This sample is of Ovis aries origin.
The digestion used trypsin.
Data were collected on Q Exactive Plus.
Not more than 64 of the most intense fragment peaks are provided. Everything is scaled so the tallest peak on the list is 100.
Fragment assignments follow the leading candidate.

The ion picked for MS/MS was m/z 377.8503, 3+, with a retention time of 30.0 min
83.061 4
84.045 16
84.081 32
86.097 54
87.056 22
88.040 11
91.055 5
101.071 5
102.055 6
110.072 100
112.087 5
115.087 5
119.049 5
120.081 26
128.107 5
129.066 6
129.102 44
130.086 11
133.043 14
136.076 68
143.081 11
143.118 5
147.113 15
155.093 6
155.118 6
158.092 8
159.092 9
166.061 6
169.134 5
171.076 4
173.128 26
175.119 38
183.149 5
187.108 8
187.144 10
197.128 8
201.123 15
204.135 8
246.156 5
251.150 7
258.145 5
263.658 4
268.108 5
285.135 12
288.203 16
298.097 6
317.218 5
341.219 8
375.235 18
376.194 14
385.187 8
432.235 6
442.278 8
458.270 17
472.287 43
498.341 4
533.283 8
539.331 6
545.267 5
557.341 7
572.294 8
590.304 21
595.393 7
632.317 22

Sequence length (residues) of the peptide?
Number of residues: 9.

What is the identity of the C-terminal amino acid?
The residue is arginine (R).

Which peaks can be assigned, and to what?
m/z 175.119: y1
m/z 288.203: y2
m/z 375.235: y3
m/z 472.287: y4
m/z 632.317: y5
m/z 385.187: y6²⁺
m/z 158.092: y1-NH3
m/z 87.056: a1
m/z 173.128: int(SL-CO)
m/z 201.123: int(SL)
m/z 285.135: int(FH)
m/z 298.097: int(HC[Carbamidomethyl])
m/z 86.097: imm L/I
m/z 110.072: imm H
m/z 112.087: imm R-NH3
m/z 120.081: imm F
m/z 133.043: imm C(cam)

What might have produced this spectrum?
* NTFHC[Carbamidomethyl]PSLR, 0.99